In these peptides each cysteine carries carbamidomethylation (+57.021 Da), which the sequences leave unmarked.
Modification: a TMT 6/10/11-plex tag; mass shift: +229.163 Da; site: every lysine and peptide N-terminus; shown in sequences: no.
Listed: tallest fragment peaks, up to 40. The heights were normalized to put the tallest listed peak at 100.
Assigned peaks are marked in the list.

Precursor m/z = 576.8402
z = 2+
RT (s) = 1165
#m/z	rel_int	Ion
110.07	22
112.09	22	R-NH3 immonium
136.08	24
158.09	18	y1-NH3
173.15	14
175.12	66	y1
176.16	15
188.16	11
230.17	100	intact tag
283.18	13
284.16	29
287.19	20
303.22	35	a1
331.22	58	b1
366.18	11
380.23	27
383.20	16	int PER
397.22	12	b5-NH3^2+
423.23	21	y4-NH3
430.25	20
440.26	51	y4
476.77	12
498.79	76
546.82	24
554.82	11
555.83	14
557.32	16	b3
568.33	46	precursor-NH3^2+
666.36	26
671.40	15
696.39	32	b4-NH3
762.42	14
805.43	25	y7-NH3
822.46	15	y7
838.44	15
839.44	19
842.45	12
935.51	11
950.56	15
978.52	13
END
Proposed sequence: TPERPPAR
Conf.: 90%
Molecular formula: C47[13C]4H86N15[15N]O14; Intensity explained: 52%; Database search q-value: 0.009; Protein: Tripartite motif-containing protein 72 (Trim72, Q1XH17); Organism: Mus musculus

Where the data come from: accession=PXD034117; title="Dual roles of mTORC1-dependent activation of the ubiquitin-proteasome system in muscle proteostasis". The sample was taken from Mus musculus. Conditions of this sample: material: skeletal muscle. Proteins were digested with trypsin. MS/MS acquired on Q Exactive HF.